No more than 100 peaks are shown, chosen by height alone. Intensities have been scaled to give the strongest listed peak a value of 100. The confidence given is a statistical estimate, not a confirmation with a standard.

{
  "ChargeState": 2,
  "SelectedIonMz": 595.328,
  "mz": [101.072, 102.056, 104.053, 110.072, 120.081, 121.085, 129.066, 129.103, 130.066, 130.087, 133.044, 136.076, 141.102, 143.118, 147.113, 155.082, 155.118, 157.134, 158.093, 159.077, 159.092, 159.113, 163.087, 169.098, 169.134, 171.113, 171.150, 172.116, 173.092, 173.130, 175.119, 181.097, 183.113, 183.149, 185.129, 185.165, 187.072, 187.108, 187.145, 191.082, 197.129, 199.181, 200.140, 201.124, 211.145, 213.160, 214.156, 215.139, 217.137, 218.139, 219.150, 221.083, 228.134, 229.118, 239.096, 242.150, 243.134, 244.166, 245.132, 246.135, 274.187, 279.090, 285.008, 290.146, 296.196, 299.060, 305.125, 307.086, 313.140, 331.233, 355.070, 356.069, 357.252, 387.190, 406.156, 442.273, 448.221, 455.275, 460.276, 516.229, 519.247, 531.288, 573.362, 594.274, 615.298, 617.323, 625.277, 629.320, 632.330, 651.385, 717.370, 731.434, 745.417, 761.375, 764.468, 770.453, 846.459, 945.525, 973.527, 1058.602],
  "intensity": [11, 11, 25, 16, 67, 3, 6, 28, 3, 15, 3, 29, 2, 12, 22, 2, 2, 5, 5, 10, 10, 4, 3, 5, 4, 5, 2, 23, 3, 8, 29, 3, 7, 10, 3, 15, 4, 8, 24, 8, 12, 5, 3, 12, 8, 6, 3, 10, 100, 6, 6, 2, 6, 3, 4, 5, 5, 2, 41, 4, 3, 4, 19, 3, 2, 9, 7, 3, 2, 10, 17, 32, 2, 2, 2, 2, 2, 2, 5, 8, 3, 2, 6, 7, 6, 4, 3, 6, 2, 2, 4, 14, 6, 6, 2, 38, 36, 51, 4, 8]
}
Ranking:
- MLVDSALELAK, probability 99%
Formula: C52H92N12O17S; Calculated mass: 1188.6424 Da; Intensity explained: 38%; Protein match: Uncharacterized protein (Tb10.70.6830, Q38CB7)
Fragment ions:
147.113  y_1
331.233  y_3
460.276  y_4
573.362  y_5
731.434  y_7
846.459  y_8
945.525  y_9
1058.602  y_10
245.132  b_2
129.103  y_1-H2O
130.087  y_1-NH3
200.140  y_2-H2O
201.124  y_2-NH3
442.273  y_4-H2O
217.137  a_2
387.190  internal DSAL
102.056  immonium E
104.053  immonium M
218.139  a_2 M+1
246.135  b_2 M+1

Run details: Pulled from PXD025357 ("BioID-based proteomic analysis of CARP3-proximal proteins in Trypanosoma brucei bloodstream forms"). Species: Trypanosoma brucei. Sample conditions: material: cells; time: bloodstream form. The digestion used trypsin. Spectrometer: Q Exactive. Where isotope peaks gave a fragment's charge, it was converted to its singly charged m/z.